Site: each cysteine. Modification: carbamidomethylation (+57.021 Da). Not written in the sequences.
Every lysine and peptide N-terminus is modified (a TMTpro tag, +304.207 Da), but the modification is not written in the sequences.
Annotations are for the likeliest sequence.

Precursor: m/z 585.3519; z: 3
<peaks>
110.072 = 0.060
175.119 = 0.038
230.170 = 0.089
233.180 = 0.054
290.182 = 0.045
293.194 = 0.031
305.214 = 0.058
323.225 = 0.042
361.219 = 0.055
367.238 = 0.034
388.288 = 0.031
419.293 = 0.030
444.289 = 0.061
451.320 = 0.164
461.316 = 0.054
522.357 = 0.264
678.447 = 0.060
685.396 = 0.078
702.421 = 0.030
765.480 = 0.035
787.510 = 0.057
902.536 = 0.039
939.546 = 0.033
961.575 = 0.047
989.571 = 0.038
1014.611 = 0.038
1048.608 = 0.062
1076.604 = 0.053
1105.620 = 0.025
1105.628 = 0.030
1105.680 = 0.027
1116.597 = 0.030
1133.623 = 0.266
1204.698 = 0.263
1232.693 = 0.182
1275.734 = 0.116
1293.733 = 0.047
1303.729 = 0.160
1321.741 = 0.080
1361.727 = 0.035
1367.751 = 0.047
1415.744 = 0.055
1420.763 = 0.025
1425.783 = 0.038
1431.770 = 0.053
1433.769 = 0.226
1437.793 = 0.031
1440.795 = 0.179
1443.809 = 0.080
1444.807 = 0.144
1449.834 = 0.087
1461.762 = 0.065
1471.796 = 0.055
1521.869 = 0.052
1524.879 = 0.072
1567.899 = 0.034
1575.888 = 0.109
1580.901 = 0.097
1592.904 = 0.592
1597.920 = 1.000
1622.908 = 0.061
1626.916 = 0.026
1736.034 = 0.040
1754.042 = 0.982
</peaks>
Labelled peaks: 451.320 y1 +K | 522.357 y2 +A | 678.447 y4 +GV | 765.480 y5 +S | 939.546 y7 +SS | 1293.733 y11 | 461.316 b1 +R | 702.421 b4 +PGS | 902.536 b6 +IS | 989.571 b7 +S | 1076.604 b8 +S | 1133.623 b9 +G | 1232.693 b10 +V | 1303.729 b11 +A | 1275.734 y11-H2O | 685.396 b4-NH3 | 1116.597 b9-NH3 | 961.575 a7 | 1048.608 a8 | 1105.628 a9 | 1204.698 a10 | 1754.042 precursor | 305.214 tag ion
Hits: {"RPGSISSSGVAK": "almost certain, 99%"}
Mods: only the fixed ones | Elemental formula: C63[13C]14H134N18[15N]4O23 | Bonds covered: 9 of 11 | Taxon: Python bivittatus | Order taken from the database: P2-S4

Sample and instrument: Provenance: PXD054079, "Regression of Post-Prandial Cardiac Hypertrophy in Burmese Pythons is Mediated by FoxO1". The sample was prepared from Python bivittatus. The peptides come from proteins digested with trypsin. The mass spectrometer used for acquisition was Q Exactive HF-X. These are deconvoluted peaks, so an ion of higher charge, the precursor included, can appear at its 1+ m/z.